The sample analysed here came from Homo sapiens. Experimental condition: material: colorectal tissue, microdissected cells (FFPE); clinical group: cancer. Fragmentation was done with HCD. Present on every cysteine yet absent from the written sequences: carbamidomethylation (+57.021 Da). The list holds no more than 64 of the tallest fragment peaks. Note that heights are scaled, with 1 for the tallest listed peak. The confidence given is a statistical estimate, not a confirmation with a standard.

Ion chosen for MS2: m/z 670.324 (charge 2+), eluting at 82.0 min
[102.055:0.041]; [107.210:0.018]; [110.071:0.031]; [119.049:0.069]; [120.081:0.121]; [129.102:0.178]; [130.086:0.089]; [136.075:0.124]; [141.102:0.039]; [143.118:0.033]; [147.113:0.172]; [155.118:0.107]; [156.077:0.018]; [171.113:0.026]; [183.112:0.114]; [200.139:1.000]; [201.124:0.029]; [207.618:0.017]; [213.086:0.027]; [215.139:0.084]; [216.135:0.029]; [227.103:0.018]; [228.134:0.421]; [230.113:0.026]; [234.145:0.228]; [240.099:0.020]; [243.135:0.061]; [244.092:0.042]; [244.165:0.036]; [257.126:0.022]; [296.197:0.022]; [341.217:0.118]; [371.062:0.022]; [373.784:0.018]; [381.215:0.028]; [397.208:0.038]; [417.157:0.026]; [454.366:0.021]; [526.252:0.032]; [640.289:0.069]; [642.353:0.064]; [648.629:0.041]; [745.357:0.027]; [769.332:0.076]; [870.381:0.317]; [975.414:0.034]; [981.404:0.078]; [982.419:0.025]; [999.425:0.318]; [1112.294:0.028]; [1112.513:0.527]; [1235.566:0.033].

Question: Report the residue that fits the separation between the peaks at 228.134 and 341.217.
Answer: Observed difference: 113.083. Matching residue: leucine or isoleucine (L/I). Residue mass: 113.084.

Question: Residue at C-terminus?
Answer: Lysine, written K.

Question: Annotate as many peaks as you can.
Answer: y1 = 147.11 | y2 = 234.15 | y3 = 397.21 | y4 = 526.25 | y5 = 640.29 | y6 = 769.33 | y7 = 870.38 | y8 = 999.43 | y9 = 1112.51 | b2 = 228.13 | b3 = 341.22 | y1-H2O = 129.10 | y1-NH3 = 130.09 | y2-H2O = 216.14 | y8-H2O = 981.40 | a2 = 200.14 | internal LE-CO = 215.14 | internal LE = 243.14 | internal EN = 244.09 | imm E = 102.06 | imm Y = 136.08

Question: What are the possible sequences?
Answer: NILETENEYSK (99%)

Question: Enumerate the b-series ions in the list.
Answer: b2 and b3.

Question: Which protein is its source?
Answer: Rho guanine nucleotide exchange factor 7 (ARHGEF7, Q14155), residues 278 to 288.

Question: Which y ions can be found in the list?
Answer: y1, y2, y3, y4, y5, y6, y7, y8 and y9.